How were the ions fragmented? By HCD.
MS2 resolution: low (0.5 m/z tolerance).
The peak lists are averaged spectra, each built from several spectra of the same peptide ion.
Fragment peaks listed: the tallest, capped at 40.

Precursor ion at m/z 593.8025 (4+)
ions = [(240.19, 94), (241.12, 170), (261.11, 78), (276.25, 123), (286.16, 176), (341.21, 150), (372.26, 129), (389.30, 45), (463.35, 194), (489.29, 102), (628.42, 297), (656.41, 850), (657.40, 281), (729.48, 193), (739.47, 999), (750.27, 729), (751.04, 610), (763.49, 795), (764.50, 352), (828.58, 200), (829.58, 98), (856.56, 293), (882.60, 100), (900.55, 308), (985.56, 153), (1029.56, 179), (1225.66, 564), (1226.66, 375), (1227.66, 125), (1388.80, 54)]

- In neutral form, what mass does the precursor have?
  2371.181 Da, where the mass equals 4 times (m/z − 1.00728).

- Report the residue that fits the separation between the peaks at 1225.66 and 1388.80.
  Between the peaks lies a gap of 163.14, matching tyrosine (Y), for which the residue mass is 163.06.

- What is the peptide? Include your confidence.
  RELQETVQYPVEHPDKFEK
P(correct): 99%

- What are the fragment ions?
  276.25  y2
286.16  b2
628.42  a5
656.41  b5
657.40  b5 isotope
729.48  a6
739.47  b6-H2O or y18+++
763.49  y6
764.50  y6 isotope
828.58  a7
856.56  b7
882.60  y7-H2O
900.55  y7
1029.56  y8
1225.66  y10
1226.66  y10 isotope
1388.80  y11

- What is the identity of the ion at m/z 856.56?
  At m/z 856.56: b7, corresponding to the first 7 residues (RELQETV), charge 1+.

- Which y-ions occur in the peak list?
  y2, y6, y7, y8, y10 and y11.